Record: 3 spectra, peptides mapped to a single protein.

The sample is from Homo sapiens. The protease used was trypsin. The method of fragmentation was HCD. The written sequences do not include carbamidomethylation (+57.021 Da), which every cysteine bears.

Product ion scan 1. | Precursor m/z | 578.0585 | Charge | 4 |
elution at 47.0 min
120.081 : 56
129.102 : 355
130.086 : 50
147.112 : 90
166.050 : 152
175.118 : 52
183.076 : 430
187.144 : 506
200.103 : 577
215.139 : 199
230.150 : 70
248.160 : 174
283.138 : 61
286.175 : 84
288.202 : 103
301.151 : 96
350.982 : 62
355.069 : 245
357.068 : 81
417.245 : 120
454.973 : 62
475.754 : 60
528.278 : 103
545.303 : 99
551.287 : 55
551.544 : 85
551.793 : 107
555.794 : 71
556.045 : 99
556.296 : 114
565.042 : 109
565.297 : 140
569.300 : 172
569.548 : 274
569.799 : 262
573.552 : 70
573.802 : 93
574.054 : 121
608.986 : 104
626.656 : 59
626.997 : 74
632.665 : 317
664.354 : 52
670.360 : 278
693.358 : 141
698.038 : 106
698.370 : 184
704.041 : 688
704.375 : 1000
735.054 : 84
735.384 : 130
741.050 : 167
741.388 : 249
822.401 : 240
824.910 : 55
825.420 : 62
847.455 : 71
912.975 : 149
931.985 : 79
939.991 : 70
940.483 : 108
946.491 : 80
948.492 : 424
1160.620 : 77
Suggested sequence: AQTLAMNVRNFLKEDAMKTK
Probability correct: 0.99
What each peak is: 120.08 is immonium F, 129.10 is y1-H2O, 130.09 is y1-NH3, 147.11 is y1, 183.08 is b2-NH3, 187.14 is int TL-CO, 200.10 is b2, 215.14 is int TL, 230.15 is y2-H2O, 248.16 is y2, 283.14 is b3-H2O, 286.18 is int TLA, 301.15 is b3, 475.75 is y8++, 573.55 is parent-H2O++++, 573.80 is parent-NH3++++, 574.05 is parent-NH3++++ isotope, 608.99 is y15+++, 632.67 is y16+++, 670.36 is y17+++, 693.36 is y6, 704.04 is y18+++, 704.38 is y18+++ isotope, 822.40 is y7, 847.46 is y14++, 912.98 is y15++, 948.49 is y16++

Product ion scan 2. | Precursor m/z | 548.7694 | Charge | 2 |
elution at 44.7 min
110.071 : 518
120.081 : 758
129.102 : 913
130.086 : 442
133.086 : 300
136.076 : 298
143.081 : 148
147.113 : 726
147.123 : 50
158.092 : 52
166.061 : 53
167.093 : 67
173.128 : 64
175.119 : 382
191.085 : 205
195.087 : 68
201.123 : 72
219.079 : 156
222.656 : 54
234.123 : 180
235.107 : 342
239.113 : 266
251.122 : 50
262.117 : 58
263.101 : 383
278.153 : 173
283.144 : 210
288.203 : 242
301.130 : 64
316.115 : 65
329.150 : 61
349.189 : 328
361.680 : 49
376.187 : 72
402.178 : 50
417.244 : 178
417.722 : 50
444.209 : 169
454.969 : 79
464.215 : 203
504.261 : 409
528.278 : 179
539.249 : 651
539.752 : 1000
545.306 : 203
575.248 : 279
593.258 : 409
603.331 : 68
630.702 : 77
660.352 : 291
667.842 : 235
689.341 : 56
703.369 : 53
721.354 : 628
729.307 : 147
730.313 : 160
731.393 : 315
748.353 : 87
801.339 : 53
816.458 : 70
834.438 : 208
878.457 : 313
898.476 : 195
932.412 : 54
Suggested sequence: N[Deamidated]FLKEDAMK
Probability correct: 0.99
What each peak is: 120.08 is immonium F, 129.10 is y1-H2O, 130.09 is y1-NH3, 147.11 is y1, 235.11 is a2, 263.10 is b2, 278.15 is y2, 316.12 is int EDA, 349.19 is y3, 376.19 is b3, 417.72 is y7++, 444.21 is int KEDA, 464.22 is y4, 575.25 is y5-H2O, 593.26 is y5, 721.35 is y6, 748.35 is b6, 834.44 is y7, 932.41 is b8-H2O

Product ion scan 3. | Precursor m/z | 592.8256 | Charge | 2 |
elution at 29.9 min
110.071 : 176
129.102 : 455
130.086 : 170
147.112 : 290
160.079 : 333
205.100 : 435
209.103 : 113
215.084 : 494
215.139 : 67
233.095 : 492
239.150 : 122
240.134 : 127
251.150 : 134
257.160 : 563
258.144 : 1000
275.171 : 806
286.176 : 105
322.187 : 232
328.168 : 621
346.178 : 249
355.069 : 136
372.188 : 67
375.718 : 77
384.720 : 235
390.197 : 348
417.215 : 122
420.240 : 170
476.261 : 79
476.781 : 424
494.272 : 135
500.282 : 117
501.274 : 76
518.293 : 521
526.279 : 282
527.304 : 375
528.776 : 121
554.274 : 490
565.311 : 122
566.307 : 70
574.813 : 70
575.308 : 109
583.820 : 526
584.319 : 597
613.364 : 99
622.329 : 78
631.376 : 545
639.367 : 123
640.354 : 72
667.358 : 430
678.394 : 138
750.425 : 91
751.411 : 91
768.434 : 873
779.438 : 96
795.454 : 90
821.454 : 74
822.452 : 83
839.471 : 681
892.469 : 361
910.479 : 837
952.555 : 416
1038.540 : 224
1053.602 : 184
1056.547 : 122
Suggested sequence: MTLAHIKDQK
Probability correct: 0.99
What each peak is: 110.07 is immonium H, 129.10 is y1-H2O, 130.09 is y1-NH3, 147.11 is y1, 205.10 is a2, 209.10 is int AH, 215.08 is b2-H2O, 215.14 is int TL, 233.10 is b2, 251.15 is int HI, 257.16 is y2-H2O, 258.14 is y2-NH3, 275.17 is y2, 286.18 is int TLA, 322.19 is int LAH, 328.17 is b3-H2O, 346.18 is b3, 372.19 is y3-H2O, 375.72 is y6-H2O++, 384.72 is y6++, 390.20 is y3, 417.22 is b4, 420.24 is y7++, 476.78 is y8++, 494.27 is int HIKD, 500.28 is y4-H2O, 518.29 is y4, 526.28 is a5, 527.30 is y9++, 554.27 is b5, 583.82 is parent-H2O++, 584.32 is parent-H2O++ isotope, 613.36 is y5-H2O, 631.38 is y5, 639.37 is a6, 667.36 is b6, 750.43 is y6-H2O, 751.41 is y6-NH3, 768.43 is y6, 795.45 is b7, 821.45 is y7-H2O, 822.45 is y7-NH3, 839.47 is y7, 892.47 is b8-H2O, 910.48 is b8, 952.56 is y8, 1038.54 is b9, 1053.60 is y9

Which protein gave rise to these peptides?
MHC class I polypeptide-related sequence A (MICA, Q29983).

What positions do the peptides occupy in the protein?
MTLAHIKDQK (98-107), AQTLAMNVRNFLKEDAMKTK (158-177), NFLKEDAMK (167-175).

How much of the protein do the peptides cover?
8% of the protein: 30 of 383 residues.